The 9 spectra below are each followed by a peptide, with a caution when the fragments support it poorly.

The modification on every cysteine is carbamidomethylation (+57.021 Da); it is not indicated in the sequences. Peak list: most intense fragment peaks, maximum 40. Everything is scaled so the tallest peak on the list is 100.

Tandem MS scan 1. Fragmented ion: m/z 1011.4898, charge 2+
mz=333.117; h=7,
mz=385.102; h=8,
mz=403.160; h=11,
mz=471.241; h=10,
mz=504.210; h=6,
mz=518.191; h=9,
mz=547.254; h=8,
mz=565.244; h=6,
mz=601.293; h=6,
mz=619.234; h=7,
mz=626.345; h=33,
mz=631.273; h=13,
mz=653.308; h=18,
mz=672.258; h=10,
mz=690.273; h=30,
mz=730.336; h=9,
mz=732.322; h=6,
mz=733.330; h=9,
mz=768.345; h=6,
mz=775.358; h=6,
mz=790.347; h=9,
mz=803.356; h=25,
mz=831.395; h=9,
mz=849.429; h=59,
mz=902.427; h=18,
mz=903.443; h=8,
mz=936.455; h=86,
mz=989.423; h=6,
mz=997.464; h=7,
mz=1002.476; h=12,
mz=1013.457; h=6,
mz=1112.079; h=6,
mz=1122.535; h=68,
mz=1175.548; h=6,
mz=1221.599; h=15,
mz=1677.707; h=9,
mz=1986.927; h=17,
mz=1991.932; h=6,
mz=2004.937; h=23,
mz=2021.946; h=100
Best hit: no reliable match

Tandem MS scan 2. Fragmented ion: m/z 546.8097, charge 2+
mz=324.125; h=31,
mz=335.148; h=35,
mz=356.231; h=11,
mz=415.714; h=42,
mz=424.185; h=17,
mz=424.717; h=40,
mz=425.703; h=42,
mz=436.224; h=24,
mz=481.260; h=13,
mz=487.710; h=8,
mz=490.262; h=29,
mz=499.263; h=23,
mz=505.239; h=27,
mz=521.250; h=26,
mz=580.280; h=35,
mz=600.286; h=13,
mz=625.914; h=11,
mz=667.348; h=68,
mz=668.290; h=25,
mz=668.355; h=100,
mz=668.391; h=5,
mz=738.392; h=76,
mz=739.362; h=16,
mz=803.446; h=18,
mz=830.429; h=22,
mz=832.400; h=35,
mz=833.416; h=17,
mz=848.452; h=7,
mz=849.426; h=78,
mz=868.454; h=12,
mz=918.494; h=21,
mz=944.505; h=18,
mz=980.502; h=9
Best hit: no peptide assigned

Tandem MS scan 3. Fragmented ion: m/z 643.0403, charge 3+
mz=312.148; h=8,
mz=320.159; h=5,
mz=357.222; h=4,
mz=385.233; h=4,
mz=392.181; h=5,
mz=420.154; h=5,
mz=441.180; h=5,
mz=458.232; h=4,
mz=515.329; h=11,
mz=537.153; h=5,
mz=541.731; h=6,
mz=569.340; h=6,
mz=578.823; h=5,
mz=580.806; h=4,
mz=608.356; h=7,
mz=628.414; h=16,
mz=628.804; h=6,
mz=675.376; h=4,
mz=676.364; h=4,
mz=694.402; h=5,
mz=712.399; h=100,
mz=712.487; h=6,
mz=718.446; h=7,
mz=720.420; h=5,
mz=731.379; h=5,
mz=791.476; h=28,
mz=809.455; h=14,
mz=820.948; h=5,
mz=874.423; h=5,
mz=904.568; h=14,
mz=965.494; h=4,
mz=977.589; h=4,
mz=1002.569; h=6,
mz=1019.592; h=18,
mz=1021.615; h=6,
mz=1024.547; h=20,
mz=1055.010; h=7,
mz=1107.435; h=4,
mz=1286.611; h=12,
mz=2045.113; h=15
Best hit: not identified

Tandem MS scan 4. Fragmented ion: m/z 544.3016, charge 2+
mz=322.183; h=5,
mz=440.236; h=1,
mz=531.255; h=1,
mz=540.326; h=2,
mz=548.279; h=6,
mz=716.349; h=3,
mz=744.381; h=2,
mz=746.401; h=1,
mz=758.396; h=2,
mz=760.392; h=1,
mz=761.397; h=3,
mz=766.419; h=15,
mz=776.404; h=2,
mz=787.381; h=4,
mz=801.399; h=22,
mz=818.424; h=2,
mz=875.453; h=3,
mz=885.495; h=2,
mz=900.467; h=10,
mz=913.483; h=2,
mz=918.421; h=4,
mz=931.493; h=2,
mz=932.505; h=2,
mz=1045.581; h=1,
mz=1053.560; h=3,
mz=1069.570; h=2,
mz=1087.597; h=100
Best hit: unknown

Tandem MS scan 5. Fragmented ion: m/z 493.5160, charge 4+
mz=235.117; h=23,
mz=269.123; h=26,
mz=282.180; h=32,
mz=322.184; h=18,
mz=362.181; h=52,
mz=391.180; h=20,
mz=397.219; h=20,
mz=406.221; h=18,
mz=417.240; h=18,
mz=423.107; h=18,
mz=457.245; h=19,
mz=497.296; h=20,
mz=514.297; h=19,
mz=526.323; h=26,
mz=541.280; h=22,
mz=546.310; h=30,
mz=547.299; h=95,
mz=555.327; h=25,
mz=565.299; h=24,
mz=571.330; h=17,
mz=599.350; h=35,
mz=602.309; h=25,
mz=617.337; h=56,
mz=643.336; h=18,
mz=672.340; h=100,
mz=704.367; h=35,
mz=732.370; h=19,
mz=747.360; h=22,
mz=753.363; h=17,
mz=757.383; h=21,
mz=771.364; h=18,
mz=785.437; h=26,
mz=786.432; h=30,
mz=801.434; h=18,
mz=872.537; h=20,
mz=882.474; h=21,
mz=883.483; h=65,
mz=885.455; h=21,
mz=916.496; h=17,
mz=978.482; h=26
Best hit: no reliable match

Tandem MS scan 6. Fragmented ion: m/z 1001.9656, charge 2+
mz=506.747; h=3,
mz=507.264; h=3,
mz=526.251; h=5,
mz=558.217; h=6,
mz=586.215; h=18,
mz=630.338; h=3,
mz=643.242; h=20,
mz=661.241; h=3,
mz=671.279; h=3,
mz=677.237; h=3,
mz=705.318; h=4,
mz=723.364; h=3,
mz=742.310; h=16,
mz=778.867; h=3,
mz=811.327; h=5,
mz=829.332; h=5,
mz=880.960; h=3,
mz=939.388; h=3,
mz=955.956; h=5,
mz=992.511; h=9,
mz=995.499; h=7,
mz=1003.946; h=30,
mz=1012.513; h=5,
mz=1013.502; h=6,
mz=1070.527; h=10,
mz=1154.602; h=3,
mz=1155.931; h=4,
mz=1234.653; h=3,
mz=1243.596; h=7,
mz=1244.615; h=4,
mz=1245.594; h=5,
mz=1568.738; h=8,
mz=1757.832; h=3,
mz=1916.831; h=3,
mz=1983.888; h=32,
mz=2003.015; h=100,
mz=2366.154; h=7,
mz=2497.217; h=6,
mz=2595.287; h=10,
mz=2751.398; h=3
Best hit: unknown

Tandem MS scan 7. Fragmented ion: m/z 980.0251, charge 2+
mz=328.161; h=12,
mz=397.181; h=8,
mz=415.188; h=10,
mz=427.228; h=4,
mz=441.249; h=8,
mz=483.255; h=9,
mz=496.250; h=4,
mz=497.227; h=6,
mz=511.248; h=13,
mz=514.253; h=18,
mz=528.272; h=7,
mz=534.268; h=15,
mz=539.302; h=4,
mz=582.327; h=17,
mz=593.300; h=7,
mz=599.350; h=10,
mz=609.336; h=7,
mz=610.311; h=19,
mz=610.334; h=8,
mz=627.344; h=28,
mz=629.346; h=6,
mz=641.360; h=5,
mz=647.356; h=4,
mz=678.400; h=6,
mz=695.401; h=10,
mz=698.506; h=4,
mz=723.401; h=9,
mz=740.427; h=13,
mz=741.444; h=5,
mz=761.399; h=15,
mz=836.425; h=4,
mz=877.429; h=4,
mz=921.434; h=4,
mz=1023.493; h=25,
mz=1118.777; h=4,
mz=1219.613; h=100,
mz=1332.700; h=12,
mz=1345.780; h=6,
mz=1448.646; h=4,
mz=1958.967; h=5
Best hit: ERELIVLRSENGETWK
Estimated probability: 0.65
What each peak is:
397.181,b_3-H2O
415.188,b_3
511.248,b_4-NH3
528.272,b_4
610.311,y_10²⁺
641.360,b_5
723.401,b_6-NH3
740.427,b_6
1219.613,y_10

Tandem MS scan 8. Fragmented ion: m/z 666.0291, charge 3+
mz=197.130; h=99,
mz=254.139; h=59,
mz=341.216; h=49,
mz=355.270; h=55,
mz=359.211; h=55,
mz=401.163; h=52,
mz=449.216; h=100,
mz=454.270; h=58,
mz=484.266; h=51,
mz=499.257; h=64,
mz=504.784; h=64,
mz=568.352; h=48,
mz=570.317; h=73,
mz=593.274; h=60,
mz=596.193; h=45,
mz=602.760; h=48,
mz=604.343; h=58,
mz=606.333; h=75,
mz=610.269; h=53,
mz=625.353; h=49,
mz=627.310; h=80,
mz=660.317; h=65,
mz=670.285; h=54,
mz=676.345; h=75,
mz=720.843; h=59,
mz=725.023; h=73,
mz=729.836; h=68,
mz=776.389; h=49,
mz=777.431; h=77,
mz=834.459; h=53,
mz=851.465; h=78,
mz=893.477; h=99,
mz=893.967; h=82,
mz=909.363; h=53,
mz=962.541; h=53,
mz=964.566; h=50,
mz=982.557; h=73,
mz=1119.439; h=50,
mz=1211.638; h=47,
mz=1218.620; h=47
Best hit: unidentified

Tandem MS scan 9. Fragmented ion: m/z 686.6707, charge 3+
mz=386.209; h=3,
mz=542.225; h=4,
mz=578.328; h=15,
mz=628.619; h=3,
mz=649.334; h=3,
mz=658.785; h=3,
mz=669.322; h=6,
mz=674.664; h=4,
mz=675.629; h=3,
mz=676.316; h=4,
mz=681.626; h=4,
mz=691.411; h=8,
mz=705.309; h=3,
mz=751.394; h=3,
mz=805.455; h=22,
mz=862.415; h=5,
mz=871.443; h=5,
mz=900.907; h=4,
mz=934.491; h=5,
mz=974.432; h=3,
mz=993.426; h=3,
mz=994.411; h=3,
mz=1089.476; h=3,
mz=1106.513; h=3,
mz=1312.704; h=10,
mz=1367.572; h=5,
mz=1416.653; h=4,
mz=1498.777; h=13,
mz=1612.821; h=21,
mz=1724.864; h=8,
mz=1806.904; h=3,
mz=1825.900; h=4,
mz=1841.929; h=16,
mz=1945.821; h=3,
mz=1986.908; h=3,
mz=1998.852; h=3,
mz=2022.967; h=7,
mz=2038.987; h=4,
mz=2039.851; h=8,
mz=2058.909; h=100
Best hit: EGETQHTVEIEVIFDGVR
Estimated probability: 0.60
What each peak is:
805.455,y_7
934.491,y_8
993.426,b_9-H2O
994.411,b_9-NH3
1106.513,b_10-H2O
1724.864,y_15-H2O

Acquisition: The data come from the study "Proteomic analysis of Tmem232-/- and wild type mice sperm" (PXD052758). Origin (species): Mus musculus. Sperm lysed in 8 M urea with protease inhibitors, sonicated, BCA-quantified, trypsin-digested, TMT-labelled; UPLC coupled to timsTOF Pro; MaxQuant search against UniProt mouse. The protease used was trypsin. Mass spectrometer: timsTOF Pro. Multiply charged fragments may be listed at their singly charged m/z, since the data were charge-deconvoluted.